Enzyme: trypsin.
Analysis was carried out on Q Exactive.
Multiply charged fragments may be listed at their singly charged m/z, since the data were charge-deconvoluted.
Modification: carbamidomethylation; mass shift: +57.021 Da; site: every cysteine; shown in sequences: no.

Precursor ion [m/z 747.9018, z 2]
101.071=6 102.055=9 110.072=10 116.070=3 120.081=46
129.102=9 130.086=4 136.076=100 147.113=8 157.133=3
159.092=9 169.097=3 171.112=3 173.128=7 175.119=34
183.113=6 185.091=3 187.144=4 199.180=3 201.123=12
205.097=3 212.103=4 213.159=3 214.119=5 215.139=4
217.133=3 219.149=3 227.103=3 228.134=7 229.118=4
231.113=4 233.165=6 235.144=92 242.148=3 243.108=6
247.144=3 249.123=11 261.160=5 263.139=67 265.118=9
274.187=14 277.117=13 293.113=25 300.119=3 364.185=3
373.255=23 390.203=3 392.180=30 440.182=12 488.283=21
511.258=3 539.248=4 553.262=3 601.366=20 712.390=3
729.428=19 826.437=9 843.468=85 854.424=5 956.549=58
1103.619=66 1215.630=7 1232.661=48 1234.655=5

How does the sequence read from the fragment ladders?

Neutral mass 1493.789 Da (precursor m/z 747.9018, 2+).

y series, reading in from the C-terminus, initial value water plus a proton (19.018):
y1 175.119: +156.101 = R
y2 274.187: +99.068 = V
y3 373.255: +99.068 = V
y4 488.283: +115.028 = D
y5 601.366: +113.083 = L/I
y6 729.428: +128.062 = Q
y7 843.468: +114.040 = N
y8 956.549: +113.081 = L/I
y9 1103.619: +147.070 = F
y10 1232.661: +129.042 = E
Step from the final y ion to the whole peptide (MH+): 262.14 = perhaps V + Y (order unknown)

b series read N-terminus first; origin at a proton (1.007):
b2 263.139: +262.132 = perhaps V + Y (order unknown)
b3 392.180: +129.041 = E
b4 539.248: +147.068 = F

That gives <gap 262.132>EFLNQLDVVR; these steps do not settle the rest. L stands for leucine or isoleucine, which have the same mass.

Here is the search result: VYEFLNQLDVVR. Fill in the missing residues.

VY accounts for the 262.132 gap (calc. 262.132).
The peptide's calculated mass is 1493.788 Da.

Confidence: 99%
Peaks accounted for:
101.071  immonium Q
102.055  immonium E
120.081  immonium F
136.076  immonium Y
175.119  y1
201.123  LD-CO internal
228.134  LN internal
229.118  LD internal
233.165  FL-CO internal
235.144  a2
242.148  QL internal
243.108  NQ internal
249.123  EF-CO internal
261.160  FL internal
263.139  b2
265.118  YE-CO internal
274.187  y2
277.117  EF internal
293.113  YE internal
364.185  a3
373.255  y3
390.203  EFL internal
392.180  b3
440.182  YEF internal
488.283  y4
511.258  a4
539.248  b4
553.262  YEFL internal
601.366  y5
729.428  y6
826.437  y7-NH3
843.468  y7
956.549  y8
1103.619  y9
1215.630  y10-NH3
1232.661  y10